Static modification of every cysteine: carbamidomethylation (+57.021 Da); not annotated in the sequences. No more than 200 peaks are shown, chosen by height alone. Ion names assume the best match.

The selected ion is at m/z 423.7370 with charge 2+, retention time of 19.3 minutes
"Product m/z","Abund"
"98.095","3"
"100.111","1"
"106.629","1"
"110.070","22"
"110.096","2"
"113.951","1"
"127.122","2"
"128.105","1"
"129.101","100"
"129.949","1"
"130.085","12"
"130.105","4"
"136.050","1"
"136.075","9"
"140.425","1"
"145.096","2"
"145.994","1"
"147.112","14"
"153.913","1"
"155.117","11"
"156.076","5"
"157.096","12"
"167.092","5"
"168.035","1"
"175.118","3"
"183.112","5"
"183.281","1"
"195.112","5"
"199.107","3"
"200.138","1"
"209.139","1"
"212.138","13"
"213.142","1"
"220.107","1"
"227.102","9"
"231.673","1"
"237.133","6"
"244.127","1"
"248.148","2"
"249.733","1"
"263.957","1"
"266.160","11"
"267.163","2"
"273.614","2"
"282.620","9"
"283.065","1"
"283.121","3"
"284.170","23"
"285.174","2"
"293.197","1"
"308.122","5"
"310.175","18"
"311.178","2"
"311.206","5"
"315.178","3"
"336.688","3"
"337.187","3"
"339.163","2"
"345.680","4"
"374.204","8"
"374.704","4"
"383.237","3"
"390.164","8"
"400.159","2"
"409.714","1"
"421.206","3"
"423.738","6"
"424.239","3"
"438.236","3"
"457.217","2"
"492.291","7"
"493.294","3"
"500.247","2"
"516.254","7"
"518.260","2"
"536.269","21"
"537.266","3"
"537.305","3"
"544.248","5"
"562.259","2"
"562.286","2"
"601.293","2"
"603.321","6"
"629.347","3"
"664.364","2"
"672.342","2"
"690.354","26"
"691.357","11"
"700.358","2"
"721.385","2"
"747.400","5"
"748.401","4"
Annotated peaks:
| m/z | ion |
|---|---|
| 147.112 | y1+ |
| 310.175 | y2+ |
| 536.269 | y4+ |
| 664.364 | y5+ |
| 721.385 | y6+ |
| 183.112 | b2+ |
| 311.206 | b3+ |
| 537.305 | b5+ |
| 700.358 | b6+ |
| 129.101 | y1-H2O+ |
| 130.085 | y1-NH3+ |
| 421.206 | y3-H2O+ |
| 518.260 | y4-H2O+ |
| 293.197 | b3-H2O+ |
| 98.095 | a1+ |
| 155.117 | a2+ |
| 423.738 | parent++ |
| 390.164 | int(PEY) |
| 136.075 | imm(Y) |
| 130.105 | y1-H2O+ 13C |
| 311.178 | y2+ 13C |
| 424.239 | parent++ 13C |
Proposed peptide: [+26.0157]-VGKPEYK 0.50
Observed mass: 845.459 Da

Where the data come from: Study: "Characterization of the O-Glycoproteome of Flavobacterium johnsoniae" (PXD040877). The material is from Flavobacterium johnsoniae UW101. The sample: strain: UW101; material: soluble fraction; extract: SDS-PAGE gel bands, trypsin digest. The sample was digested using trypsin. Note that the instrument was Orbitrap Fusion Lumos.